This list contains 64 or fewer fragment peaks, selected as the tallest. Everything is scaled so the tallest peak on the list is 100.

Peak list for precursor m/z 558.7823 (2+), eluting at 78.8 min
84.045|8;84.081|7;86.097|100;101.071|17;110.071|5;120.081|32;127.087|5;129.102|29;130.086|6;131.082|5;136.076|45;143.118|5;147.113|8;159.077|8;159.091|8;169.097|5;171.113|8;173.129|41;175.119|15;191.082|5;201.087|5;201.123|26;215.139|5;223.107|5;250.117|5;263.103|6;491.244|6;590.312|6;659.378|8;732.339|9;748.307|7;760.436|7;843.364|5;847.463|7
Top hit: SIYYVTADGK
Posterior probability: 90%
Modified residues: none; Theoretical neutral mass: 1115.5499 Da; Share of listed intensity explained: 58%; Cleavages seen: 4 of 9; Source protein: Heat shock protein (THAPSDRAFT_268500, B8BY36); Neutral mass: 1115.550 Da; Order not shown by the fragments: S1-I2, T6-G9
Identified fragments: immonium K-NH3 (84.08), immonium L/I (86.10), y1-H2O (129.10), y1-NH3 (130.09), immonium Y (136.08), y1 (147.11), a2 (173.13), b2 (201.12), y5 (491.24), y6 (590.31)

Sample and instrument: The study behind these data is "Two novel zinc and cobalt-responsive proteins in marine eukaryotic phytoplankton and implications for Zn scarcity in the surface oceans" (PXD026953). The sample: organism: Thalassiosira pseudonana; strain: CCMP1335; material: whole cells; treatment: zinc added (no cobalt); time: log phase; medium: EDTA-buffered trace metal seawater medium. Proteins were proteolysed with trypsin. Instrument: Q Exactive.